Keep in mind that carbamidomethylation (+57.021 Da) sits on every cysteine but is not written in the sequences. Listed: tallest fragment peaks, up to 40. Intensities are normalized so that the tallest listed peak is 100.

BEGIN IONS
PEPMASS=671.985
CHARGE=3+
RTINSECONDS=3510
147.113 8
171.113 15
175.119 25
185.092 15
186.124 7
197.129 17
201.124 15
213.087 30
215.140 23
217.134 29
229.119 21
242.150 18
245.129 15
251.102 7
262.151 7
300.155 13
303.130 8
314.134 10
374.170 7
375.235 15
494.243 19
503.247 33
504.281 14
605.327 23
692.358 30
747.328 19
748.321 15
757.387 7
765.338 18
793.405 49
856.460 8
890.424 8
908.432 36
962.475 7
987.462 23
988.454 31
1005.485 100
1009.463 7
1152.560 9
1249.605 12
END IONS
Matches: {"IN[+0.9840]AYSNTPFPDTSTELSR": "near certain, 98%"}
Share of listed intensity explained: 82% | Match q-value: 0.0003 | Protein: Uncharacterized protein (MXAN_4860, Q1D2V4) | Position in protein: 239-256 | Organism: Myxococcus xanthus
Peak identities: 175.119 -> y1+, 185.092 -> internal PD-CO, 201.124 -> a2+, 213.087 -> internal PD, 217.134 -> internal PF-CO, 229.119 -> b2+, 245.129 -> internal PF, 251.102 -> internal YS, 262.151 -> y2+, 300.155 -> b3+, 303.130 -> internal SNT, 314.134 -> internal PDT, 375.235 -> y3+, 494.243 -> y9-H2O++, 503.247 -> y9++, 504.281 -> y4+, 605.327 -> y5+, 692.358 -> y6+, 747.328 -> b7-H2O+, 748.321 -> b7-NH3+, 765.338 -> b7+, 793.405 -> y7+, 890.424 -> y8-H2O+, 908.432 -> y8+, 988.454 -> y9-NH3+, 1005.485 -> y9+, 1009.463 -> b9+, 1152.560 -> y10+, 1249.605 -> y11+

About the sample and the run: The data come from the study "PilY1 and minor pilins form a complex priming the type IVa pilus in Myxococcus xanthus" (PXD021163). Taxon: Myxococcus xanthus DK 1622. Sample details: strain: DK1622 derivative. Cleavage enzyme: trypsin. The instrument was Q Exactive.